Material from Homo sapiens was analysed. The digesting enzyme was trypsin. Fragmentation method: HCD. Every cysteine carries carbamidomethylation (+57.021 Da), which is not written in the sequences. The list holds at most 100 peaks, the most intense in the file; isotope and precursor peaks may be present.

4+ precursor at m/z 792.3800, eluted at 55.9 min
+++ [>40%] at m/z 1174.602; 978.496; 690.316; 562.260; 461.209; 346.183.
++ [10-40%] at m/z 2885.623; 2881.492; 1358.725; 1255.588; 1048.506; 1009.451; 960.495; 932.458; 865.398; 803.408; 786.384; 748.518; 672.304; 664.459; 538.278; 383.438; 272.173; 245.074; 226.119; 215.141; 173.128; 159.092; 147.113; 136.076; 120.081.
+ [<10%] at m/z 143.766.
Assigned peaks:
346.183 → y3+
461.209 → y4+
562.260 → y5+
690.316 → y6+
803.408 → y7+
932.458 → y8+
865.398 → b8+
978.496 → b9+
538.278 → b10++
1174.602 → b11+
1358.725 → b13+
672.304 → y6-H2O+
786.384 → y7-NH3+
960.495 → b9-H2O+
215.141 → a2+
136.076 → Imm-Y
159.092 → Imm-W
Best hit: ELDALGHELPVLAPQ[+0.9840]WEGYDELQTDGNR (prob. 65%) or ELDALGHELPVLAPQWEGYDELQTDGNR at M+1 (prob. 25%)
Measured neutral mass: 3165.491 Da